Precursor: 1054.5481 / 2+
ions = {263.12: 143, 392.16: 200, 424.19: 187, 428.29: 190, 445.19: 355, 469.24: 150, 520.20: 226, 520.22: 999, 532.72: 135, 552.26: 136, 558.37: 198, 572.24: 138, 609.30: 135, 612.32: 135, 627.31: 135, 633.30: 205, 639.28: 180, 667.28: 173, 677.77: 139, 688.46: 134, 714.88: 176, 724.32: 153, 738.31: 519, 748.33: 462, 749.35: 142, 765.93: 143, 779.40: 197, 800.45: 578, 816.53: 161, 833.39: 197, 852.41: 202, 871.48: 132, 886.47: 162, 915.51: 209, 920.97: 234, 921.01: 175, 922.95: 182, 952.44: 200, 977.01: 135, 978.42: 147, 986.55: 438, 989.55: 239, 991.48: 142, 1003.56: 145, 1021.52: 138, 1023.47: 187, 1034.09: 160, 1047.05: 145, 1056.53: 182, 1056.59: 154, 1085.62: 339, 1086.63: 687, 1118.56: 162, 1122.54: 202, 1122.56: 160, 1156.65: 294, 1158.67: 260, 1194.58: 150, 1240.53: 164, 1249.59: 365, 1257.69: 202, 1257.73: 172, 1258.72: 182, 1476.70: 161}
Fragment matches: y5+ 558.37; y8+ +EEV 915.51; y9+ +A 986.55; y10+ +V 1085.62; y11+ +A 1156.65; y12+ +T 1257.69; b4+ 520.20; b5+ +F 667.28; b6+ +A 738.31; b8+ +LT 952.44; b9+ +A 1023.47; b10+ +V 1122.54; b7-H2O+ 833.39; a5+ 639.28
ID: DQFEFALTAVAEEVNAILK (99%)
Theoretical neutral mass: 2107.0837 Da; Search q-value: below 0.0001; Protein: Receptor-type tyrosine-protein phosphatase-like N (PTPRN, Q16849); Location: 957-975; Residues the ladder does not order: D1-E4, E12-V14, N15-K19

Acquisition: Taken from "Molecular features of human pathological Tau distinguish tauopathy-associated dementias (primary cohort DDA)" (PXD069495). The material is from Homo sapiens. Conditions of this sample: material: cerebral cortex; clinical group: chronic traumatic encephalopathy; extract: sarkosyl-insoluble fraction. enzyme=trypsin. MS instrument: timsTOF Pro.